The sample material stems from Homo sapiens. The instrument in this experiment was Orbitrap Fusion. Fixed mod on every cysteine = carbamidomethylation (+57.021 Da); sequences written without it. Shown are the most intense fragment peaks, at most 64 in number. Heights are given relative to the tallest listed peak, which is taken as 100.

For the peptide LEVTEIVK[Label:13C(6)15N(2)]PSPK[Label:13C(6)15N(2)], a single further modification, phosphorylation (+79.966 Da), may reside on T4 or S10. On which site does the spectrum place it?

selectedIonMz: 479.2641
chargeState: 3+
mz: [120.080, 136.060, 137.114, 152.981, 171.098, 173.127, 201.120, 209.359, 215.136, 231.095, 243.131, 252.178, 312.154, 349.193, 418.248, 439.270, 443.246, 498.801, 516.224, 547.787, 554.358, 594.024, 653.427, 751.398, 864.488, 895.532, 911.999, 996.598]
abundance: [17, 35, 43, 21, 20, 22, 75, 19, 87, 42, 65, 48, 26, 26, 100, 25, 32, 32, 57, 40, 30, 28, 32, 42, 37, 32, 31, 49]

The fragment evidence, y4 at 516.224, y6 at 751.398 and y7 at 864.488, agrees with S10 but not with T4. S10 bears the modification, and the peptide is LEVTEIVK[Label:13C(6)15N(2)]PS[Phospho]PK[Label:13C(6)15N(2)].

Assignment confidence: confident, 99%
Ion assignments:
137.114 y1-H2O
173.127 int(VT-CO)
201.120 int(VT)
215.136 a2
231.095 int(TE)
243.131 b2
252.178 y2
418.248 y4-H3PO4
443.246 b4
498.801 y9-H3PO4++
516.224 y4
547.787 y9++
554.358 y5-H3PO4
653.427 y6-H3PO4
751.398 y6
864.488 y7
996.598 y9-H3PO4